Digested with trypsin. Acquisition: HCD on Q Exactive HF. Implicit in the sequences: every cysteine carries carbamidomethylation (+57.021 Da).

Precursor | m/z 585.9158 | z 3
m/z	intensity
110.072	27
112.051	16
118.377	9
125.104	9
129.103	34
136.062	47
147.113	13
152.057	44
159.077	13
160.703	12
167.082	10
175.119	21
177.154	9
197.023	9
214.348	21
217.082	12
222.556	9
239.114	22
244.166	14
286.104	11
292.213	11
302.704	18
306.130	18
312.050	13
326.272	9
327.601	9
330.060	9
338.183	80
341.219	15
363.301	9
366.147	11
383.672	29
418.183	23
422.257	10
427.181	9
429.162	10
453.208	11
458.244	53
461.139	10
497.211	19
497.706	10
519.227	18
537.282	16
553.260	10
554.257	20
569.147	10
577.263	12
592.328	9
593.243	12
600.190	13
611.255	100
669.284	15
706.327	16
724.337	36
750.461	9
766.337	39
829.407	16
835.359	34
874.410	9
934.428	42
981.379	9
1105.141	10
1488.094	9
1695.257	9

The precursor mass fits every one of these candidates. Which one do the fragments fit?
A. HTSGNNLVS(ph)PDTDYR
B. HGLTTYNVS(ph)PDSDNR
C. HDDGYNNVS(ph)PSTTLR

A, sequence HTSGNNLVS(ph)PDTDYR. Matches (b and y ions) = 12 for A, 1 for B and 1 for C.

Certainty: 99%
Fragment annotation: 110.072 -> immonium H, 175.119 -> y1+, 217.082 -> internal DT, 239.114 -> b2+, 306.130 -> b6++, 338.183 -> y2+, 383.672 -> y6++, 418.183 -> y7-H3PO4++, 429.162 -> internal PDTD, 453.208 -> y3+, 497.211 -> b5+, 553.260 -> parent-H3PO4+++, 554.257 -> y4+, 593.243 -> b6-H2O+, 611.255 -> b6+, 669.284 -> y5+, 706.327 -> b7-H2O+, 724.337 -> b7+, 766.337 -> y6+, 835.359 -> y7-H3PO4+, 934.428 -> y8-H3PO4+